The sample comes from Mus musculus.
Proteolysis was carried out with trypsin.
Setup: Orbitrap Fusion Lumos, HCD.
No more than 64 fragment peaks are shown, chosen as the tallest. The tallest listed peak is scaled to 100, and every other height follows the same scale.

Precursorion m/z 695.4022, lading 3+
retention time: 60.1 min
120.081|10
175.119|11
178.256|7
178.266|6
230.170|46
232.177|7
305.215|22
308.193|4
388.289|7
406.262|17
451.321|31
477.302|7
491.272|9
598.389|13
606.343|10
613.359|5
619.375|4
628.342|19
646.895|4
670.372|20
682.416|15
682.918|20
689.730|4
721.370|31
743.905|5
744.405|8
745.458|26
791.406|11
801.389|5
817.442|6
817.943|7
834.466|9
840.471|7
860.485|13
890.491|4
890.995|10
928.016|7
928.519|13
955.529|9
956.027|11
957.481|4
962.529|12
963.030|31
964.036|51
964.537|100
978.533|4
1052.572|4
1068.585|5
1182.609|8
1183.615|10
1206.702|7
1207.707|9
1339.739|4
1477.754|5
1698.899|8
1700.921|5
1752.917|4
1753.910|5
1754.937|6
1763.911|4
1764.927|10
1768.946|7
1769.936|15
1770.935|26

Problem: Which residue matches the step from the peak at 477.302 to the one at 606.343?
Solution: Measured gap 129.041 versus residue mass 129.043: a match to glutamate (E).

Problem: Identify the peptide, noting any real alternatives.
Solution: (+304.21)-TAEDAK(+304.21)DFFK(+304.21), 0.99

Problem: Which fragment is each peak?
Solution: y(1) 451.321; b(4) 721.370; y(3) 745.458; whole tag 305.215; b(7)^2+ 670.372; y(6)^2+ isotope 682.918; b(1) 406.262; y(6)^2+ 682.416; y(4) 860.485; y(2) 598.389; b(3) 606.343; imm(F) 120.081; b(6)-H2O isotope 1207.707; b(8)^2+ isotope 744.405; b(6)-H2O 1206.702; b(9)^2+ isotope 817.943; b(2) 477.302; b(9)^2+ 817.442; b(8)^2+ 743.905; p-NH3^3+ 689.730; y(5)^2+ 646.895; b(7) 1339.739; DAK(+304.21) internal 619.375

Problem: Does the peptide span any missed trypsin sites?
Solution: 1 skipped, after K6.

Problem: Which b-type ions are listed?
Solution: b1, b2, b3, b4, b7, b8 and b9.